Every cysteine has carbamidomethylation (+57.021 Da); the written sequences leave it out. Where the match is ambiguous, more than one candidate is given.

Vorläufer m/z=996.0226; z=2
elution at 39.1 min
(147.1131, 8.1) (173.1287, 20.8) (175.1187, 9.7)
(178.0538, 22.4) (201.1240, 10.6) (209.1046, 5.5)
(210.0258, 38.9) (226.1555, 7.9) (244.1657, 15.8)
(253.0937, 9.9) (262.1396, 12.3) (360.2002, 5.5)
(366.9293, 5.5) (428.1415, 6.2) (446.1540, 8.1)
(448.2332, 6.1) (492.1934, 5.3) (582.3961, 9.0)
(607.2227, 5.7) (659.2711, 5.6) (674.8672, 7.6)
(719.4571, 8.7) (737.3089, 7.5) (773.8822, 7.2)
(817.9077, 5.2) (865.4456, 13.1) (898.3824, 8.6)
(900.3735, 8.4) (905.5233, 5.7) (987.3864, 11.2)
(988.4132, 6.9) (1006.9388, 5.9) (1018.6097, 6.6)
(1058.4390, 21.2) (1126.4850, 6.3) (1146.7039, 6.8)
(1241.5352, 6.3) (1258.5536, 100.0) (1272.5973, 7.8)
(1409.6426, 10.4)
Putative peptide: (ac)-GSSGDVNWKLADHPKLPK (99%)
Modifications: acetylation on the N-terminus
Precursor mass error: +1.7 ppm
Matched intensity: 26%
Backbone bonds with an ion: 10 of 17
Neutral mass: 1990.031 Da
Order not shown by the fragments: G1-D5, V6-N7, A11-D12, P14-K15
Fragment matches: 147.1131 [y1], 226.1555 [y2-18], 244.1657 [y2], 428.1415 [b5-18], 446.1540 [b5], 582.3961 [y5], 659.2711 [b7], 719.4571 [y6], 817.9077 [b15^2+], 865.4456 [b16-18^2+], 905.5233 [y8], 1018.6097 [y9], 1146.7039 [y10], 1272.5973 [b12], 1409.6426 [b13]

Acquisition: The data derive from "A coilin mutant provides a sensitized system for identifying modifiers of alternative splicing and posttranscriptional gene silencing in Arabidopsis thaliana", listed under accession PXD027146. This one is from Arabidopsis thaliana. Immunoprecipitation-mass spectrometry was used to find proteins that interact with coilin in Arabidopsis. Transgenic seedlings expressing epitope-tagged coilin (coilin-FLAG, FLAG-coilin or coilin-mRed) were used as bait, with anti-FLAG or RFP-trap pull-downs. Experimental condition: strain: Col-0; material: seedlings; time: 2 weeks old. Proteins were proteolysed with trypsin. For these measurements the instrument was Q Exactive and fragmentation was done by HCD.